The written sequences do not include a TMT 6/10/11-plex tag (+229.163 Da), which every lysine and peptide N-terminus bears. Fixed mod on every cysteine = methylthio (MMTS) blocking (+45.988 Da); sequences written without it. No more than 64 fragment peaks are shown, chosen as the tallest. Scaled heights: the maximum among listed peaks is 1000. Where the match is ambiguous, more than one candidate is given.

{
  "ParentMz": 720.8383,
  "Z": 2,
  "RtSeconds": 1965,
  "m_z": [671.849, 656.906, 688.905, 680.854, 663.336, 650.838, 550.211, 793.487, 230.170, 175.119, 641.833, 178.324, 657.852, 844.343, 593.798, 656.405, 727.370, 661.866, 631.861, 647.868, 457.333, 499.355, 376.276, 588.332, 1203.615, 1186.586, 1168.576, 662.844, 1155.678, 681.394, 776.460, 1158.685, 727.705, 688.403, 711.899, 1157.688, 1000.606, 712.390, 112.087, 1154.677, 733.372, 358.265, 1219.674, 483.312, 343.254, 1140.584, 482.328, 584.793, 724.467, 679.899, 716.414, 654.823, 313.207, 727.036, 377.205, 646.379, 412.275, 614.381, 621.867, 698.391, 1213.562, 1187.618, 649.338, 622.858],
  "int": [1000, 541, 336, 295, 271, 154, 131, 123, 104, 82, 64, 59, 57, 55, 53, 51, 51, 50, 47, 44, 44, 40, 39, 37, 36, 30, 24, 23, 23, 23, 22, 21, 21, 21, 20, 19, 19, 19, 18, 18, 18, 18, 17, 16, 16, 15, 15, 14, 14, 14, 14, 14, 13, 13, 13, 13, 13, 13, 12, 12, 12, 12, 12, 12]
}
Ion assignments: y1 at 175.119, y4 at 550.211, b1 at 343.254, b2 at 499.355, b4 at 724.467, y7-98 at 844.343, b2-17 at 482.328, b5-98 at 793.487, b8-98 at 1168.576, b8-98(2+) at 584.793, prec-98(2+) at 671.849, R-17 immonium at 112.087, whole tag at 230.170
Sequence: LRPQS(ph)PCER, leaning

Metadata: The analysed material came from Mus musculus. enzyme=trypsin. Instrument = Orbitrap Fusion Lumos.